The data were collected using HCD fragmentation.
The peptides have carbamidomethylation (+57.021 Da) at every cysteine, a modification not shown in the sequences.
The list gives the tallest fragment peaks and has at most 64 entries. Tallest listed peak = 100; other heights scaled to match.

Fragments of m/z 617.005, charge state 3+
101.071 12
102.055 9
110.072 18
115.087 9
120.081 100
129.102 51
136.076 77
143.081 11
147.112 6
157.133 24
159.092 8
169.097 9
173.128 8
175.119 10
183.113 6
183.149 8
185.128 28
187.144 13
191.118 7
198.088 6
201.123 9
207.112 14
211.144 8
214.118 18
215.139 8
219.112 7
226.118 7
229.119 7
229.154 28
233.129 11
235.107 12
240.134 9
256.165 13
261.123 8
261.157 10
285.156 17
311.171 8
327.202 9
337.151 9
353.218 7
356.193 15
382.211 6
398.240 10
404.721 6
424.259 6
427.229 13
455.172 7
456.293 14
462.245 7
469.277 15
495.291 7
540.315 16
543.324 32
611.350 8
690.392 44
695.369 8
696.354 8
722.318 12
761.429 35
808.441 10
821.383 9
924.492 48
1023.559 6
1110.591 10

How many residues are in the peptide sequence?
It has 19 residues.

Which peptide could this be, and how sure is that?
LAAAAAAAQSVYAFSARPL [firm, 99%]

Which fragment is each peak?
229.154 y2, 456.293 y4, 543.324 y5, 690.392 y6, 761.429 y7, 924.492 y8, 1023.559 y9, 1110.591 y10, 185.128 b2, 256.165 b3, 327.202 b4, 398.240 b5, 469.277 b6, 540.315 b7, 611.350 b8, 211.144 y2-H2O, 157.133 a2, 115.087 int AA-CO, 143.081 int AA, 191.118 int AF-CO, 207.112 int YA-CO, 214.118 int AAA, 219.112 int AF, 235.107 int YA, 285.156 int AAAA, 462.245 int FSAR, 101.071 Imm-Q, 120.081 Imm-F, 136.076 Imm-Y